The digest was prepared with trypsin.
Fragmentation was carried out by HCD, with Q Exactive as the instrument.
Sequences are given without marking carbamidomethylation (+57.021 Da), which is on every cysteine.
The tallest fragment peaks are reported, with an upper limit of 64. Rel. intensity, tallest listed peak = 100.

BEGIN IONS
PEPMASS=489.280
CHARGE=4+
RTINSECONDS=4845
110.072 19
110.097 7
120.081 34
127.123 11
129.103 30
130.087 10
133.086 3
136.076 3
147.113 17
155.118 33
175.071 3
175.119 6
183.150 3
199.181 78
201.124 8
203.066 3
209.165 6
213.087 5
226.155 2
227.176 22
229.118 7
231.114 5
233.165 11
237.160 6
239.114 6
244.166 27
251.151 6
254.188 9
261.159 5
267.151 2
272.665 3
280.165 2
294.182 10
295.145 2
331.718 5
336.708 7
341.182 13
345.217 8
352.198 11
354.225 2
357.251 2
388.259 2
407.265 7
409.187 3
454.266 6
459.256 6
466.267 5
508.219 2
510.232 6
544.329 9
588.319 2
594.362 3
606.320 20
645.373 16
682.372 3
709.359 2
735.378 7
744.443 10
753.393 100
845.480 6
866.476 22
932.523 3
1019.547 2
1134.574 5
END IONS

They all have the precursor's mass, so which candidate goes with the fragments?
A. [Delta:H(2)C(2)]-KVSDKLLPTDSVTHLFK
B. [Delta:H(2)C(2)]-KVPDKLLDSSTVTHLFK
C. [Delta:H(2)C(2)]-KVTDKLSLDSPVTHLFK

[Delta:H(2)C(2)]-KVPDKLLDSSTVTHLFK, choice B.

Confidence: 90%
Identified fragments: 110.07 is imm H; 120.08 is imm F; 127.12 is a1+; 129.10 is y1-H2O+; 130.09 is y1-NH3+; 147.11 is y1+; 155.12 is b1+; 237.16 is b2-NH3+; 254.19 is b2+; 272.67 is y4++; 294.18 is y2+; 341.18 is int(PDK); 345.22 is b6-H2O++; 352.20 is int(THL); 354.23 is b6++; 407.27 is y3+; 454.27 is int(PDKL); 466.27 is b4+; 544.33 is y4+; 594.36 is b5+; 645.37 is y5+; 744.44 is y6+; 845.48 is y7+; 932.52 is y8+; 1019.55 is y9+; 1134.57 is y10+